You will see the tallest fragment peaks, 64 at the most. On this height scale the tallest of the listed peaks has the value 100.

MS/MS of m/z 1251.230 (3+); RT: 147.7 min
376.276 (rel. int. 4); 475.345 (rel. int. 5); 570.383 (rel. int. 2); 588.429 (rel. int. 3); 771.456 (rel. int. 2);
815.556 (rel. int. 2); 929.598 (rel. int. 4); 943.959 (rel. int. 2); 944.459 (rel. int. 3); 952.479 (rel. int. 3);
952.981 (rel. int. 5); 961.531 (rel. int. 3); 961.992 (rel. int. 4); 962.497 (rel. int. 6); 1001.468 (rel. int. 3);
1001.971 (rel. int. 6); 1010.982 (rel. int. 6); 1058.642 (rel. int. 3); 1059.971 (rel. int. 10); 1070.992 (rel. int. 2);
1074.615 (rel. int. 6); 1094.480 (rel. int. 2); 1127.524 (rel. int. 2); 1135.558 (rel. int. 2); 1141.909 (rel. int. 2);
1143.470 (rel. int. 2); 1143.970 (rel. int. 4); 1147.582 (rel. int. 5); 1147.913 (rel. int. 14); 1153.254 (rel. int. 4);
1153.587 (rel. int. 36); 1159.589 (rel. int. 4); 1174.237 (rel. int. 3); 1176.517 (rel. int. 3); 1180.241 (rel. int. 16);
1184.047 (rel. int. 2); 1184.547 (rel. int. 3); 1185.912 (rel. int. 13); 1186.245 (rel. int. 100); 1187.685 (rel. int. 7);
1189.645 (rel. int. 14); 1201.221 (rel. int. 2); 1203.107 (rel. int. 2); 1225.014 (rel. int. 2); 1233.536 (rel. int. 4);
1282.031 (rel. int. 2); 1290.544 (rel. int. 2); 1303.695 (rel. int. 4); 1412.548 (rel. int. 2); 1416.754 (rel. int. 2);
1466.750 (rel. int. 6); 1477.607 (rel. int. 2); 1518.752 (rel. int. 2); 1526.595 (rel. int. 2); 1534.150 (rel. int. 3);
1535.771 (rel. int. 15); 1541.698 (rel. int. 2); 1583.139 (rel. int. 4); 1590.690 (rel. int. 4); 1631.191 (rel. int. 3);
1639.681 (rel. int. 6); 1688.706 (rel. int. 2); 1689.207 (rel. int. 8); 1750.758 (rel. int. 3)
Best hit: [TMT6plex]-NIINNYIDNYS[Phospho]PRDS[Phospho]S[Phospho]NDEENNLIVK[TMT6plex] [confident]
Modified residues: a TMT 6/10/11-plex tag on the N-terminus, phosphorylation on S11, phosphorylation on S15, phosphorylation on S16 and a TMT 6/10/11-plex tag on K26 | Bond coverage: 18 of 25 | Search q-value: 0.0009 | Protein match: Vacuolar protein sorting-associated protein 33, putative (PF3D7_0935200, Q8I2G8) | Protein positions: 498-523 | Organism: Plasmodium falciparum | Precursor neutral mass: 3750.668 Da | Residues the ladder does not order: N1-I3, P12-R13, N17-D18, N22-L23
Assignments: y1 (376.276), y2 (475.345), b3 (570.383), y3 (588.429), y5 (815.556), y6 (929.598), b13(2+) (943.959), b13(2+) iso1 (944.459), b14-H3PO4(2+) (952.479), b14-H3PO4(2+) iso1 (952.981), b6 (961.531), b14(2+) (1001.468), b14(2+) iso1 (1001.971), y15-H3PO4(2+) (1010.982), y7 (1058.642), y15(2+) (1059.971), b7 (1074.615), y16-H3PO4(2+) (1094.480), y16(2+) (1143.470), y16(2+) iso1 (1143.970), y8 (1187.685), b8 (1189.645), y18(2+) (1282.031), y19-H3PO4(2+) (1290.544), b9 (1303.695), y10 (1416.754), b10 (1466.750), y21(2+) (1477.607), b11-H3PO4 (1535.771), y23-NH3(2+) (1583.139), y24-NH3(2+) (1639.681), b25(2+) (1688.706), y12 (1750.758)

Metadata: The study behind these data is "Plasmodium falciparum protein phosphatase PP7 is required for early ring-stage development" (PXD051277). The sample originates from Plasmodium falciparum 3D7. Recorded for this sample: strain: 3D7 DiCre PP7-HA:loxP; material: schizonts (saponin-lysed parasite pellet); medium: RPMI 1640 with Albumax II in human erythrocytes; extract: SMOAC phosphopeptide enrichment, basic reversed-phase fractionation; tmt channels: vehicle (DMSO) vs rapamycin-induced PP7 disruption, 5 each; fraction: fraction 4. The digest was prepared with trypsin. Tandem mass spectra were obtained on Orbitrap Eclipse by means of CID fragmentation.